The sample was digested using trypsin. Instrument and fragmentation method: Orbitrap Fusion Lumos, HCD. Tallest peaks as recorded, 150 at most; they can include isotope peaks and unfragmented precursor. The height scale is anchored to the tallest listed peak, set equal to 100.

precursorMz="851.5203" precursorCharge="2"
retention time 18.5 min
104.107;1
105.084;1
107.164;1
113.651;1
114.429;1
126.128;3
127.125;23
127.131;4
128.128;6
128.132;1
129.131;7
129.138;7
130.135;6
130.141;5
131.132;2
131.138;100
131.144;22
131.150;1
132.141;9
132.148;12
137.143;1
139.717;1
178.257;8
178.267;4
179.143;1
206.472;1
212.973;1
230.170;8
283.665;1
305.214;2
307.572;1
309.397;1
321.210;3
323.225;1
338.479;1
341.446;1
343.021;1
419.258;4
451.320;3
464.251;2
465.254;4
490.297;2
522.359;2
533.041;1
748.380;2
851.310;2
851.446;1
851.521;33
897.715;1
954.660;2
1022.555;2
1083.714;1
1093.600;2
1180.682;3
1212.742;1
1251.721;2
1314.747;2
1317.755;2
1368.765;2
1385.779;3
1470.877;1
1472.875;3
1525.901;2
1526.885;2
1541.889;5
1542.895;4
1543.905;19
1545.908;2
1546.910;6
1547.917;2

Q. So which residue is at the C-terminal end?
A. K (lysine).

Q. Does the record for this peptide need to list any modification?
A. Modified: yes (a TMTpro tag on the N-terminus, a TMTpro tag on K5 and a TMTpro tag on K7).

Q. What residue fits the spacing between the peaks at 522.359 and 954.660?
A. gap=432.301; residue=lysine (K) with a TMTpro tag; residue mass=432.302

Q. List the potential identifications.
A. [TMTpro]-NAEEK[TMTpro]AK[TMTpro] [almost certain, 99%]

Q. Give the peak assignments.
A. reporter at 126.128; reporter at 127.125; reporter at 127.131; reporter at 128.128; reporter at 128.132; reporter at 129.131; reporter at 129.138; reporter at 130.135; reporter at 130.141; reporter at 131.132; reporter at 131.138; reporter at 131.144; reporter at 131.150; reporter at 132.141; reporter at 132.148; cleaved tag at 305.214; b1+ at 419.258; y1+ at 451.320; b2+ at 490.297; y2+ at 522.359; b4+ at 748.380; parent++ at 851.521; y3+ at 954.660; b5+ at 1180.682; y5+ at 1212.742; b6+ at 1251.721